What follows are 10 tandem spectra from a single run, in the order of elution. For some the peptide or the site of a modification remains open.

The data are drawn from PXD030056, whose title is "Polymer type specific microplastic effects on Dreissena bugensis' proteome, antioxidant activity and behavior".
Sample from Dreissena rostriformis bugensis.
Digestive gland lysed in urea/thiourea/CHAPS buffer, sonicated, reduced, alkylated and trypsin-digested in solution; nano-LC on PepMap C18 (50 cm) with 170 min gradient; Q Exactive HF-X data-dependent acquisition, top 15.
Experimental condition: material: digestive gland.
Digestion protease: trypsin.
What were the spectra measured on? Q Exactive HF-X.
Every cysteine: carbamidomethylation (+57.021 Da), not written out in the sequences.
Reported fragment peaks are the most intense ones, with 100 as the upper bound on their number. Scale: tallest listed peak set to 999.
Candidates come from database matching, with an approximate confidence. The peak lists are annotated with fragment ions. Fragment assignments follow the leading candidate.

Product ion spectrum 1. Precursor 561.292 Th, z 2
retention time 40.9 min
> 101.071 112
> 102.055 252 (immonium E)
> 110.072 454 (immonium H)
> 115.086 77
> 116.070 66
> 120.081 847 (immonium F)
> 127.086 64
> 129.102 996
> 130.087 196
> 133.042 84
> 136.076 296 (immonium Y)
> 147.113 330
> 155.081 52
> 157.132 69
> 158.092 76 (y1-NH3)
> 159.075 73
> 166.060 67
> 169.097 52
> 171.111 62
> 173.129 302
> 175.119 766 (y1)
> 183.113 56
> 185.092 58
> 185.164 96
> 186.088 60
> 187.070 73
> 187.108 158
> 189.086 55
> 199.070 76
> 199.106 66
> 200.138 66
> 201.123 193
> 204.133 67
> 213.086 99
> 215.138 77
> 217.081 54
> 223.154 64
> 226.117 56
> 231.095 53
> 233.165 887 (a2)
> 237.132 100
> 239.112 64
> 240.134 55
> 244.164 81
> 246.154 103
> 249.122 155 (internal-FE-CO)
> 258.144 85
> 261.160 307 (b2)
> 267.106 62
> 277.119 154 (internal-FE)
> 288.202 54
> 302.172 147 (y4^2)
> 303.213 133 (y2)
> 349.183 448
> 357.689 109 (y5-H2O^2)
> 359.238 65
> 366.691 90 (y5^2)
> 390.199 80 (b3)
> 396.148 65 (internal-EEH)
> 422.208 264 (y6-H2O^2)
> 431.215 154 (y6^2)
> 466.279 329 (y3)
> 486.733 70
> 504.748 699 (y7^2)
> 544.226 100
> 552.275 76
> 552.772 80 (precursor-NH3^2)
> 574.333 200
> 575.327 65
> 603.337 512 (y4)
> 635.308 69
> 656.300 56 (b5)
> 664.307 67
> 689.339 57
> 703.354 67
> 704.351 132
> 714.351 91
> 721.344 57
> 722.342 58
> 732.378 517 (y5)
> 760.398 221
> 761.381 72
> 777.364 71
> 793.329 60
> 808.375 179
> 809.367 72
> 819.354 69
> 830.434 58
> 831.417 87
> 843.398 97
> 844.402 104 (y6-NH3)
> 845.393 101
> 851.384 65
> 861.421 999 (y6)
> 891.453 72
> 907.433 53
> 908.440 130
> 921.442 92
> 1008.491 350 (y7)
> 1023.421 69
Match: LFEEHYKR (confidence 99%)
Modified residues: none | Elemental formula: C52H76N14O14 | From protein: Glutathione S-transferase (DPMN_004069, A0A9D4RVK1) | Measured neutral mass: 1120.569 Da

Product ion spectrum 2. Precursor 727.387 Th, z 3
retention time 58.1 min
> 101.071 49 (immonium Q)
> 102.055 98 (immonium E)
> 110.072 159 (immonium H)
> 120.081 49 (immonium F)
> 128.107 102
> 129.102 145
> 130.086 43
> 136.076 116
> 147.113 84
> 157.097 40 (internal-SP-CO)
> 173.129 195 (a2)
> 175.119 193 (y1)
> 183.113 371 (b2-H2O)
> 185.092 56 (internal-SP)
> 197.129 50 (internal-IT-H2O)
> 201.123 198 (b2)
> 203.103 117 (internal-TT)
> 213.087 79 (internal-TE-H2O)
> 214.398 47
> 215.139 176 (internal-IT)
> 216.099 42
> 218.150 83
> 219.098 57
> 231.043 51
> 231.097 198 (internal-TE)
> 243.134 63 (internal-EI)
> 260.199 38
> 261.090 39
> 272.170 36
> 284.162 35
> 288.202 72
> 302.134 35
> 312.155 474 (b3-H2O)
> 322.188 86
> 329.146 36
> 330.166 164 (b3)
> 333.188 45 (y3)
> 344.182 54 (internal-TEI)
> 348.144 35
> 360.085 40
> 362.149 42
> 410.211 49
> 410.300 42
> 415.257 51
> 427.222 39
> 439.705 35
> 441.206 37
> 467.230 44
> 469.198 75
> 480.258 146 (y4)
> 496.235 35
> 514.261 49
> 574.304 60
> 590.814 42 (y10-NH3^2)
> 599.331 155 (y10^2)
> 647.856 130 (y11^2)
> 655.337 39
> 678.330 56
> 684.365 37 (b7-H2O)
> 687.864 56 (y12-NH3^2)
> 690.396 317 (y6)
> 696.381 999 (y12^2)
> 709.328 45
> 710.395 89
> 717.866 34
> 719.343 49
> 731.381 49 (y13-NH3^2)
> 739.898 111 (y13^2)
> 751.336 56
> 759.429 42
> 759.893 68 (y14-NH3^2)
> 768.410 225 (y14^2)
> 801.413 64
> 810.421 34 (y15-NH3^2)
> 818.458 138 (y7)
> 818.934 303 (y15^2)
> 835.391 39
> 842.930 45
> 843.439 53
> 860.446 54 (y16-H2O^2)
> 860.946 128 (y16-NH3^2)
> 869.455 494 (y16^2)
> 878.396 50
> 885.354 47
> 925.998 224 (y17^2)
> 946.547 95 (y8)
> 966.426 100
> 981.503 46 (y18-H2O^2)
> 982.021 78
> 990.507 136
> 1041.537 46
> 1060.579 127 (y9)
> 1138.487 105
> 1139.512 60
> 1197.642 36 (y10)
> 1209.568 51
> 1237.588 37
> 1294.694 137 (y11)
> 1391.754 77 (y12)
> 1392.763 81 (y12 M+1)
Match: VTEITTGSPPHNKQPIFGTR (confidence 90%)
Modified residues: none | Elemental formula: C96H154N28O30 | Measured neutral mass: 2179.139 Da

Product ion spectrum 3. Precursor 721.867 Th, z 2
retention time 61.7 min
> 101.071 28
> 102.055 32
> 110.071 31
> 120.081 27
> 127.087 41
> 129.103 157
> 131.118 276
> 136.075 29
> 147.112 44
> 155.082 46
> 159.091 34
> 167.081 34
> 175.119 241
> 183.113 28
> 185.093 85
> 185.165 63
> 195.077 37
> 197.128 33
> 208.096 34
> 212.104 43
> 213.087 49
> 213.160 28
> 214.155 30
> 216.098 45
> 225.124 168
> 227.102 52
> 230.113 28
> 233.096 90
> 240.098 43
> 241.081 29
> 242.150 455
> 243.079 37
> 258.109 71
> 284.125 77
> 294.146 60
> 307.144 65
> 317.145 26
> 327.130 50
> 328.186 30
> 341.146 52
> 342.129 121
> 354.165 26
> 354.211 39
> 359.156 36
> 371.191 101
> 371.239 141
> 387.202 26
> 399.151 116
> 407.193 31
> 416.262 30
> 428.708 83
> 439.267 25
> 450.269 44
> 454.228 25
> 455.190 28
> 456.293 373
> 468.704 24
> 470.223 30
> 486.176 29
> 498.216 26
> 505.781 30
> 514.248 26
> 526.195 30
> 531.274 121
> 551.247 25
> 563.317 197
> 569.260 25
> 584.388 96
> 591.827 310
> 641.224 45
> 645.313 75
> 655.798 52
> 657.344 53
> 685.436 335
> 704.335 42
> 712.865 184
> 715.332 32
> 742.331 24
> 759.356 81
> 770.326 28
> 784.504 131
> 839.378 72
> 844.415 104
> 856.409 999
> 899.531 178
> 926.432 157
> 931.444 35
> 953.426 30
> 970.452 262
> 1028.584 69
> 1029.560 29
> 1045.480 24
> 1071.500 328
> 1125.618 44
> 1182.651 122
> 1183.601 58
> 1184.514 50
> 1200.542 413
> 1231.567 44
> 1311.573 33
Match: no reliable match
Measured neutral mass: 1441.719 Da

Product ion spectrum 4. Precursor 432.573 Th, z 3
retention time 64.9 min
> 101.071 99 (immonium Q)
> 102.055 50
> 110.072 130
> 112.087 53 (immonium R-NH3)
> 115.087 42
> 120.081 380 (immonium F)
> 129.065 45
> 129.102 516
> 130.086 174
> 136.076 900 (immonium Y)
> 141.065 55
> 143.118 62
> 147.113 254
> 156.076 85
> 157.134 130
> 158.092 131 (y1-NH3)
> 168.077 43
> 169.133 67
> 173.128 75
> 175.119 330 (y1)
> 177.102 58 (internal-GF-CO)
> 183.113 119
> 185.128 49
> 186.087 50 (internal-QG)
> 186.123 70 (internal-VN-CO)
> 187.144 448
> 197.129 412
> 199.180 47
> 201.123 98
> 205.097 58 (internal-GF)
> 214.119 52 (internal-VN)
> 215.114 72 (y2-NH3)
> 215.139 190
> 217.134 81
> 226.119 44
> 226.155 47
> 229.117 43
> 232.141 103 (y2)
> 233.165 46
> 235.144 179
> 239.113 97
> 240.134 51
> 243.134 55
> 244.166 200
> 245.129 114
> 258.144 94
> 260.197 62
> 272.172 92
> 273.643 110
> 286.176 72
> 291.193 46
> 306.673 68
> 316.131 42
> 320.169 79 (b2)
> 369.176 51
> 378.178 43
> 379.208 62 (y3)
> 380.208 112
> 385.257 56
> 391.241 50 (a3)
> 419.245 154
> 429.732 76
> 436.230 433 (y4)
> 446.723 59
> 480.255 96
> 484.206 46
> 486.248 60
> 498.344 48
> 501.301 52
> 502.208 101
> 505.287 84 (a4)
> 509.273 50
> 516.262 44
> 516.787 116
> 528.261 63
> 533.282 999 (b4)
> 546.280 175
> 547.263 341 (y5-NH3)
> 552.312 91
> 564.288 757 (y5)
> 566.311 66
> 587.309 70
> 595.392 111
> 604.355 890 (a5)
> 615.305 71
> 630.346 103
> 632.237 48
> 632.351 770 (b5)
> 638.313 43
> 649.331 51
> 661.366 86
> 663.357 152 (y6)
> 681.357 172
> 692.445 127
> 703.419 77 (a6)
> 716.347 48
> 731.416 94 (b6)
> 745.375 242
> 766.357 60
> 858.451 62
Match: RYVNVVQGFGR with an M+1 precursor (confidence 99%)
Modified residues: none | Elemental formula: C58H91N19O15 | Measured neutral mass: 1294.697 Da (M+1 peak)

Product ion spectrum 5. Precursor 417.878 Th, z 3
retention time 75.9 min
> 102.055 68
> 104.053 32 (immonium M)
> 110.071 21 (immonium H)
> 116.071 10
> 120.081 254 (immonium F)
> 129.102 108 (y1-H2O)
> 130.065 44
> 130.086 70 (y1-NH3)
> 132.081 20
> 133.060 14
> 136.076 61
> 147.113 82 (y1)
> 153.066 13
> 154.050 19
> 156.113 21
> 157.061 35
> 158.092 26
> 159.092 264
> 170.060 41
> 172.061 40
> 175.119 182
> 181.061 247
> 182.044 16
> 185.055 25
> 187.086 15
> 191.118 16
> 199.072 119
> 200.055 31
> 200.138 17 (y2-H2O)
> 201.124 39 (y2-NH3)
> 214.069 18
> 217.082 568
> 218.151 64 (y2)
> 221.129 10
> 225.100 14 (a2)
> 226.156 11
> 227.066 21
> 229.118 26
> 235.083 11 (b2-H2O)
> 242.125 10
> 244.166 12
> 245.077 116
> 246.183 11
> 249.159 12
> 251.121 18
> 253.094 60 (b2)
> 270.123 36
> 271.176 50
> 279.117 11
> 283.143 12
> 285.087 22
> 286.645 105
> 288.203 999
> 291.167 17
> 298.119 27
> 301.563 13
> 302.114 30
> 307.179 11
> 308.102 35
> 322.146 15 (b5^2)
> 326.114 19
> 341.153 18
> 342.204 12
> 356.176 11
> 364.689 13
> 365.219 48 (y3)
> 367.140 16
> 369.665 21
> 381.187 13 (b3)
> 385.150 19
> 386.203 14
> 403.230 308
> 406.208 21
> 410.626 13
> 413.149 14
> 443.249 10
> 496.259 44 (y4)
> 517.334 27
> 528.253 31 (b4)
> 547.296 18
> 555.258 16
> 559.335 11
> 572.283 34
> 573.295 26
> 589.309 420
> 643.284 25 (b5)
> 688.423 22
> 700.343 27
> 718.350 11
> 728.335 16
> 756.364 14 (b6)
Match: DHKFDLMFAK (confidence 90%)
Modified residues: none | Elemental formula: C58H86N14O15S | Measured neutral mass: 1250.612 Da

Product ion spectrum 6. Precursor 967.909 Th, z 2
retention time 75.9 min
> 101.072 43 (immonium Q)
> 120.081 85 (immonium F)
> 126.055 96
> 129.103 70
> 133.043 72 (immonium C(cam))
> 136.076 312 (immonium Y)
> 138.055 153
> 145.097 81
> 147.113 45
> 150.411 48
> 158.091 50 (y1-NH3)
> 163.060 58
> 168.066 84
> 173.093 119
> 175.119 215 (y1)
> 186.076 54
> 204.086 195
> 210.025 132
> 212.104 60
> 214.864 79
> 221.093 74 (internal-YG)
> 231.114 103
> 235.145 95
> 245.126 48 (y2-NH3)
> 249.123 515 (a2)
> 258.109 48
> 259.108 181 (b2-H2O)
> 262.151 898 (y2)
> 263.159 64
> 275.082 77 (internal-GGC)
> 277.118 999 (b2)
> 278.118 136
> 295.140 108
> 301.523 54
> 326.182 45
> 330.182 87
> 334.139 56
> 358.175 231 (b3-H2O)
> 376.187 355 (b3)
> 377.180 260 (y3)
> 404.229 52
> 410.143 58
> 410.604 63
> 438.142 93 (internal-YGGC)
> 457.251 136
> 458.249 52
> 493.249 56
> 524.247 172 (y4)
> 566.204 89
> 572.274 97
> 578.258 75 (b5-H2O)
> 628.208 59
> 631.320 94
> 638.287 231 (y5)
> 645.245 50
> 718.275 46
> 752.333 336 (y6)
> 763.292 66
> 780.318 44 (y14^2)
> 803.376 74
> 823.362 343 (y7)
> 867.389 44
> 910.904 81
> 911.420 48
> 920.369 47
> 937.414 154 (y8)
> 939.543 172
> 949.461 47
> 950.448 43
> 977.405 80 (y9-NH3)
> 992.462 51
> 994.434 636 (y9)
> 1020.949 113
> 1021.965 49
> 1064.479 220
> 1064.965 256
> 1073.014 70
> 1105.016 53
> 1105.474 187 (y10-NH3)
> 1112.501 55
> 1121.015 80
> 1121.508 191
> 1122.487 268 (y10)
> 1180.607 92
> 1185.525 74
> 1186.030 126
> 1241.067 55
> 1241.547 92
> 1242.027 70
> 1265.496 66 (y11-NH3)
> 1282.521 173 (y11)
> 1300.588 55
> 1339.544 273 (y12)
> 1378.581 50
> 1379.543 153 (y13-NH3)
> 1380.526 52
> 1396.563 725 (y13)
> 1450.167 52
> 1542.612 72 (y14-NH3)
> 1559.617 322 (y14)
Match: Q(deam)FVYGGCQGNANNFDSR (confidence 90%)
Modified residues: deamidation on Q1 | Elemental formula: C81H115N25O29S | From protein: Papilin (DPMN_016823, A0A9D4NAD3) | Measured neutral mass: 1933.803 Da

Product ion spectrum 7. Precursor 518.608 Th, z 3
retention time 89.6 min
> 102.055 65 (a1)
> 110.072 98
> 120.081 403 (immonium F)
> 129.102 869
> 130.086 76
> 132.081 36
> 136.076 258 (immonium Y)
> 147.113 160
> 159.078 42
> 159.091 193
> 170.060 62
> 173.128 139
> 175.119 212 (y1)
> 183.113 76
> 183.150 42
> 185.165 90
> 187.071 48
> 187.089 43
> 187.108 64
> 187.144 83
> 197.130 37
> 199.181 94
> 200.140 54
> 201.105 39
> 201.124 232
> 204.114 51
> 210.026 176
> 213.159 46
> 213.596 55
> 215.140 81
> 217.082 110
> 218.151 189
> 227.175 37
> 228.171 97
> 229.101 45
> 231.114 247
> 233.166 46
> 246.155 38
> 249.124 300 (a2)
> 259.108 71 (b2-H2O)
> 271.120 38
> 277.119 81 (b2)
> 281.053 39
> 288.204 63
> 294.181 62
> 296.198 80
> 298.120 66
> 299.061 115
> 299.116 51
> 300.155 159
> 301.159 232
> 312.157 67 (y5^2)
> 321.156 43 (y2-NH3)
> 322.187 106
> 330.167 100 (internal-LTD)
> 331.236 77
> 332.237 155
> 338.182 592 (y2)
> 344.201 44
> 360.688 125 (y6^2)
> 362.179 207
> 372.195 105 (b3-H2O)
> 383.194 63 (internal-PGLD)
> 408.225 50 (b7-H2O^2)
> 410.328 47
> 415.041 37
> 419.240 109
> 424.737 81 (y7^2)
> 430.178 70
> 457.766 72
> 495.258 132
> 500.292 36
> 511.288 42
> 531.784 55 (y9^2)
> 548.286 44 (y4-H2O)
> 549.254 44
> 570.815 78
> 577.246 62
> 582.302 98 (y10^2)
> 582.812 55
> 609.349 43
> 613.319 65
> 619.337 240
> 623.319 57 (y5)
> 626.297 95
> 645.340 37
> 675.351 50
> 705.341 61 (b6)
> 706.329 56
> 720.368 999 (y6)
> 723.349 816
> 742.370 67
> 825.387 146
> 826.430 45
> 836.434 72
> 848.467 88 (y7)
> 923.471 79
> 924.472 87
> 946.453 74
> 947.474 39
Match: EFLTDVKPGLDYR with an M+1 precursor (confidence 99%)
Modified residues: none | Elemental formula: C71H109N17O22 | From protein: Bifunctional coenzyme A synthase (DPMN_009366, A0A9D4S023) | Measured neutral mass: 1552.802 Da (M+1 peak)

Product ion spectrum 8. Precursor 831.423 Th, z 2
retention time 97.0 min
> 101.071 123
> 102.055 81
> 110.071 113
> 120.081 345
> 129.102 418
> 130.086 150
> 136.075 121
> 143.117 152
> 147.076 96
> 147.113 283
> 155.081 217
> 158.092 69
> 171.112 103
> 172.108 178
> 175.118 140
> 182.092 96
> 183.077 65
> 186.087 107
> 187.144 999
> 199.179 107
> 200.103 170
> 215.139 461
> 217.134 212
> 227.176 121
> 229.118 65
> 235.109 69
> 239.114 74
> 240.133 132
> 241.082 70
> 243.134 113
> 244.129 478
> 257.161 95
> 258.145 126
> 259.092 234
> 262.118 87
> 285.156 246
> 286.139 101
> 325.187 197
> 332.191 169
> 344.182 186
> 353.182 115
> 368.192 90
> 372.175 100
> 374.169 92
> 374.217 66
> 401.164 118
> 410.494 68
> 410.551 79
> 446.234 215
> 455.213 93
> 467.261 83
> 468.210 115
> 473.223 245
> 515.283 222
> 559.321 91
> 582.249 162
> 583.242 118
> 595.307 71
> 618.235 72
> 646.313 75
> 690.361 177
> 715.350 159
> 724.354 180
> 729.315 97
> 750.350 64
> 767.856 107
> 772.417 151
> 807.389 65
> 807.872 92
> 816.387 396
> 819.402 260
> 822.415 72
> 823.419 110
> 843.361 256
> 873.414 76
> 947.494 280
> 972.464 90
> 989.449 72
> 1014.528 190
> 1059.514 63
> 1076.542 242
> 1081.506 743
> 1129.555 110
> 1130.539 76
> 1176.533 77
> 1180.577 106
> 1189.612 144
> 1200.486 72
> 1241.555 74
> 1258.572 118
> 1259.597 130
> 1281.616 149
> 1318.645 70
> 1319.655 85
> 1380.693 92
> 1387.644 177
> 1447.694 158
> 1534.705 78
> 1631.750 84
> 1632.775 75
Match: no peptide assigned
Measured neutral mass: 1660.831 Da

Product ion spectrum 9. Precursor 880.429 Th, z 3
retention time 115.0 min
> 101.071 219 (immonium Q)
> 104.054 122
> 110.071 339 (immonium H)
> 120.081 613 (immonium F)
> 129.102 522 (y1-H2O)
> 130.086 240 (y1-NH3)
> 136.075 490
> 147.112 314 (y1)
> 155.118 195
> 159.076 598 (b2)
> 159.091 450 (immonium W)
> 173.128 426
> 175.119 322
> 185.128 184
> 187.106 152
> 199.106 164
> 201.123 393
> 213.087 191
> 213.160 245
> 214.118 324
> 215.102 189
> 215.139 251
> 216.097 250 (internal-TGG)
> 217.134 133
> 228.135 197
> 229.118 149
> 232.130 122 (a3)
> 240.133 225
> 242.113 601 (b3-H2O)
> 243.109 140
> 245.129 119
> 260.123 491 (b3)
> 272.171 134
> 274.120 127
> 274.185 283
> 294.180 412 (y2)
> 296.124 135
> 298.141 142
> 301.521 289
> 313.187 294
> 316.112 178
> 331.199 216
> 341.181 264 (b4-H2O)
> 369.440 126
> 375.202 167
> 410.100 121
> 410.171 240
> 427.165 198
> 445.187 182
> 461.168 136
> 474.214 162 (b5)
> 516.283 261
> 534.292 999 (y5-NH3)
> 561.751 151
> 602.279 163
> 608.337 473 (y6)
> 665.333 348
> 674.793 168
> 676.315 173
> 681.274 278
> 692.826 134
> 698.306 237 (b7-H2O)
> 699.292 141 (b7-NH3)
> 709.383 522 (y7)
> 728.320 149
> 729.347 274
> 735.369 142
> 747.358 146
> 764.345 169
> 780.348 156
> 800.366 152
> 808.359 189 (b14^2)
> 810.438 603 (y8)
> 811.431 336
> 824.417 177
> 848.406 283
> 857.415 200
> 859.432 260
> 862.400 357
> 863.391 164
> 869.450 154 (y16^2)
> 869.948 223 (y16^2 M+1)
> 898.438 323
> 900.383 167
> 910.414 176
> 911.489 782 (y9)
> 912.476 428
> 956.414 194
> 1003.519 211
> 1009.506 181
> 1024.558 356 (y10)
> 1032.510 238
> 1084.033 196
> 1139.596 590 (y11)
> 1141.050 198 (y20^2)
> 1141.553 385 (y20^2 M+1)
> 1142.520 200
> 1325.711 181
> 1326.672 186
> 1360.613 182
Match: TGTVDNQWH(ox)FQAVDLTTTGGTVFK (confidence 50%) / TGTVDNQW(ox)HFQAVDLTTTGGTVFK (confidence 20%) / another sequence or form (confidence 30%)
The site of the modification is ambiguous.
Measured neutral mass: 2638.265 Da

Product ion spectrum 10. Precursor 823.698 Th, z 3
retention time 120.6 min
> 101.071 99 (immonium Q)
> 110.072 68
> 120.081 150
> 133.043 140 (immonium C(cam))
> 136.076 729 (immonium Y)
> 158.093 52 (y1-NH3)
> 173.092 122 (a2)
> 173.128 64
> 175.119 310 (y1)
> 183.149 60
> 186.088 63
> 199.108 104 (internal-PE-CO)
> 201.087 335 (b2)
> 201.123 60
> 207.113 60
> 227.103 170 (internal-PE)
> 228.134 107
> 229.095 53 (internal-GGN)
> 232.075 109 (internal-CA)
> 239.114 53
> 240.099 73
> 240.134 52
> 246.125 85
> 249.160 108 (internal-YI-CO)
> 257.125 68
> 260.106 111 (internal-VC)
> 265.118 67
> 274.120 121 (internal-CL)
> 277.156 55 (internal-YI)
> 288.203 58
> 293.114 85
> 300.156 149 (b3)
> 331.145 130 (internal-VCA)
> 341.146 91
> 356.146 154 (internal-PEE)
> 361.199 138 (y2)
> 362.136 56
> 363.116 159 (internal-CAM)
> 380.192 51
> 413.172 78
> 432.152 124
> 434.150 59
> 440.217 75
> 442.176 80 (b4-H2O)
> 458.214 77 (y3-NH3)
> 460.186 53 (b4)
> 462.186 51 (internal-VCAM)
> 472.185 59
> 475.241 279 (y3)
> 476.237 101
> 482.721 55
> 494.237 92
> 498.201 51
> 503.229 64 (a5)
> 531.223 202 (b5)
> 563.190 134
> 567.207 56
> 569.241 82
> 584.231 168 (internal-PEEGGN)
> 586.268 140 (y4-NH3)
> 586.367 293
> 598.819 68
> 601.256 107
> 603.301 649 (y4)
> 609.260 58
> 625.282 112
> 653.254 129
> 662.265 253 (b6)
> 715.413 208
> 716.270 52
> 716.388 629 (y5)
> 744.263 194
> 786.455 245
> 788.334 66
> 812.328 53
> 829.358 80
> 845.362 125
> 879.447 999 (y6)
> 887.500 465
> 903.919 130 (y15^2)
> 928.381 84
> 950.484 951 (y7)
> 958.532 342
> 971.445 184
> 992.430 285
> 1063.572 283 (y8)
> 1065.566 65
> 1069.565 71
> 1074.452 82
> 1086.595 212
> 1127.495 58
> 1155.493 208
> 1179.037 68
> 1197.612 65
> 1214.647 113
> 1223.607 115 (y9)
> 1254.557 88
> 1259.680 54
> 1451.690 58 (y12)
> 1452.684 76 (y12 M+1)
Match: AEVCAMPEEGGNCLAYIQNWR with an M+1 precursor (confidence 99%)
Modified residues: only the fixed ones | Elemental formula: C104H158N30O34S3 | From protein: Papilin (DPMN_016823, A0A9D4NAD3) | Measured neutral mass: 2468.072 Da (M+1 peak)